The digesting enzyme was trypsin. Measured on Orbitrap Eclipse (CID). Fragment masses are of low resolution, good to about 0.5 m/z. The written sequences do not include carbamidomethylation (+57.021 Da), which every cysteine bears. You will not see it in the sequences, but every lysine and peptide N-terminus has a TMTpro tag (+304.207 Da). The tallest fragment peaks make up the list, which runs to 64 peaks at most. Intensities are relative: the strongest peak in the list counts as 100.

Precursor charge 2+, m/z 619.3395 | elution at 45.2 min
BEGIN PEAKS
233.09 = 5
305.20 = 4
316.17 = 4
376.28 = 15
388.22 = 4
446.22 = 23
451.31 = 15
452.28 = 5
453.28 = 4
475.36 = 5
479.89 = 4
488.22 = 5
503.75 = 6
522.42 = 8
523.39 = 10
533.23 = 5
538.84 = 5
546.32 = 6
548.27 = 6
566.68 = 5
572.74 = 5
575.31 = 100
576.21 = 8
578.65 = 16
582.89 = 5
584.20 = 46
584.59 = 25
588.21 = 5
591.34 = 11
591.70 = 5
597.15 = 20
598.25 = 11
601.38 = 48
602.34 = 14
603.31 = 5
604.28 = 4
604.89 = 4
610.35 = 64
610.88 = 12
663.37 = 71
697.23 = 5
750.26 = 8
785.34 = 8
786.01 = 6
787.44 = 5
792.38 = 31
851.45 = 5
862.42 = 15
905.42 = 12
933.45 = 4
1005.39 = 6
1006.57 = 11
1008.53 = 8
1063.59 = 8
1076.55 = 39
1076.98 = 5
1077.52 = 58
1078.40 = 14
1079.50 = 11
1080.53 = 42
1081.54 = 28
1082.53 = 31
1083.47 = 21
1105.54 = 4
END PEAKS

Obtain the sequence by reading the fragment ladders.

Precursor neutral mass is 1236.664 Da (m/z 619.3395, charge state 2+).

y series (read from the C-terminus; start 19.018, water plus a proton):
y(n) 446.22: +427.20 = an unresolved gap
y(n) 575.31: +129.09 = E
y(n) 862.42: +287.11 = a gap (could be M + R, or T + W, in either order)
Subtracting the last y ion from MH+: 375.25 = A with the terminal +304.21

b series, N-terminal end first, starting from the mass of a proton (1.007):
b1 376.28: +375.27 = A with the terminal +304.21
b3 548.27: +171.99 = a gap (could be A + T, or D + G, in either order)
b4 663.37: +115.10 = D
b5 792.38: +129.01 = E
b6 905.42: +113.04 = L/I
b7 1006.57: +101.15 = T
b8 1063.59: +57.02 = G
From the final b ion to the whole peptide (MH+ minus water): 156.07 = R

Putting the steps together: A[gap 171.99]DELTGR. This is not a full sequence. Leu and Ile weigh the same, so both are written L.

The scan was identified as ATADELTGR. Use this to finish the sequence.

The gap of 171.99 is TA, calculated 172.085.
The peptide's calculated mass is 1236.663 Da.

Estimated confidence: 99%
Labelled peaks: 446.22 is y4, 575.31 is y5, 862.42 is y8, 376.28 is b1, 548.27 is b3, 663.37 is b4, 792.38 is b5, 905.42 is b6, 1006.57 is b7, 1063.59 is b8, 316.17 is y3-NH3, 610.35 is precursor-H2O^2, 576.21 is y5 iso1